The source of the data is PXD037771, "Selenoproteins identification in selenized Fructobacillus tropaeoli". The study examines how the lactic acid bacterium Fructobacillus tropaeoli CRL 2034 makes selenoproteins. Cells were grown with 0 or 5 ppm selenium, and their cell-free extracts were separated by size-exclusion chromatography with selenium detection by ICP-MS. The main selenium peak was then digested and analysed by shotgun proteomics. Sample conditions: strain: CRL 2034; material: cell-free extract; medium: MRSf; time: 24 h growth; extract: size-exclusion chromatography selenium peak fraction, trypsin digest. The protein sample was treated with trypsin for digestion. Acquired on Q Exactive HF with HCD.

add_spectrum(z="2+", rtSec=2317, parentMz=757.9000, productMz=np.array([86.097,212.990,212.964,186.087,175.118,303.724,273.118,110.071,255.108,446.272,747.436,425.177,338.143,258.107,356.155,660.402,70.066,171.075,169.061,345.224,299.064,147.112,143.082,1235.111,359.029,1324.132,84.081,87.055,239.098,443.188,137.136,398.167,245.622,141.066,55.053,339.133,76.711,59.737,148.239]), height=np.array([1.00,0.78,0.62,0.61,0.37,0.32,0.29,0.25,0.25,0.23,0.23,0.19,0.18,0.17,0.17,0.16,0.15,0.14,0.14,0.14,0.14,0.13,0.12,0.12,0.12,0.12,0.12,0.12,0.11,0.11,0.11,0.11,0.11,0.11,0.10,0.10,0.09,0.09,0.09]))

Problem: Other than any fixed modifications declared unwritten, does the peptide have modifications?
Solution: Negative.

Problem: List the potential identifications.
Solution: {"ANSTSVAHSTITGIR": "99%"}

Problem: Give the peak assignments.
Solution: 175.118 is y1, 345.224 is y3, 446.272 is y4, 660.402 is y6, 747.436 is y7, 186.087 is b2, 273.118 is b3, 169.061 is b2-17, 255.108 is b3-18, 356.155 is b4-18, 443.188 is b5-18, 86.097 is immonium L/I, 87.055 is immonium N, 110.071 is immonium H